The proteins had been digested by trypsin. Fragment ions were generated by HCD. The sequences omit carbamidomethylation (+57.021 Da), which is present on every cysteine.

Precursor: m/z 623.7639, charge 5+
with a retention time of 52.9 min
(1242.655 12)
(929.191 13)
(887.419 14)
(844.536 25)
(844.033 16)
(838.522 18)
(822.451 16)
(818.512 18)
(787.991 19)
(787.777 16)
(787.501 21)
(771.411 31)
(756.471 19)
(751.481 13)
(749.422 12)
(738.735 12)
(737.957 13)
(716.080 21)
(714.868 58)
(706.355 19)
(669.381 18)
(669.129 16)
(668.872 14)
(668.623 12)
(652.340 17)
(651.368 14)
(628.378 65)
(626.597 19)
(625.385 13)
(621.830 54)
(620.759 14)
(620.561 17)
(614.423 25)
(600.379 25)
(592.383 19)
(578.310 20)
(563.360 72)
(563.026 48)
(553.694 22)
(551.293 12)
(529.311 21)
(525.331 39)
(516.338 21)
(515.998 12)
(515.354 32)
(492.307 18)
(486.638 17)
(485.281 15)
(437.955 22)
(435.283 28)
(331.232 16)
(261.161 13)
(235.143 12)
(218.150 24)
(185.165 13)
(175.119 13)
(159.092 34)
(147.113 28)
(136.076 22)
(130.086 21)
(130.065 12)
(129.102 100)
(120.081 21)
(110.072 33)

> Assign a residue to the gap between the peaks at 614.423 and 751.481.
The peaks are 137.058 apart, matching histidine (H) with residue mass 137.059.

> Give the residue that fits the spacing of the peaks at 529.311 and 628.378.
Spacing 99.067 -> valine (V), residue mass 99.068.

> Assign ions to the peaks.
147.11 y1+ +K, 218.15 y2+ +A, 331.23 y3+ +L, 515.35 y5+ +AL, 614.42 y6+ +V, 751.48 y7+ +H, 838.52 y8+ +S, 485.28 y9++ +M, 578.31 y11++ +AD, 1242.66 y12+ +S, 621.83 y12++, 714.87 y13++ +W, 771.41 y14++ +I, 749.42 y20+++, 529.31 b5+, 628.38 b6+ +V, 756.47 b7+ +K, 435.28 b8++ +I, 592.38 b11++ +SKV, 437.96 b12+++ +K, 737.96 b13++ +Y, 492.31 b13+++, 787.50 b14++ +V, 525.33 b14+++, 844.03 b15++ +I, 563.03 b15+++, 716.08 b19+++, 129.10 y1-H2O+, 130.09 y1-NH3+, 706.36 y13-NH3++, 600.38 a6+, 110.07 immonium H, 136.08 immonium Y, 159.09 immonium W, 563.36 b15+++ iso1, 844.54 b15++ iso1

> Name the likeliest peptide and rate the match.
RTLASVKISKVKYVIWSADMSHVALLAK - firm

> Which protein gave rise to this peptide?
Coatomer subunit alpha (COPA, P53621), residues 481 to 508.

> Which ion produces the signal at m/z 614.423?
m/z 614.423 is identified as y6+, representing the last 6 residues (VALLAK), charge 1+.

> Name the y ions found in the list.
y1, y2, y3, y5, y6, y7, y8, y9, y11, y12, y13, y14 and y20.

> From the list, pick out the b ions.
b5, b6, b7, b8, b11, b12, b13, b14, b15 and b19.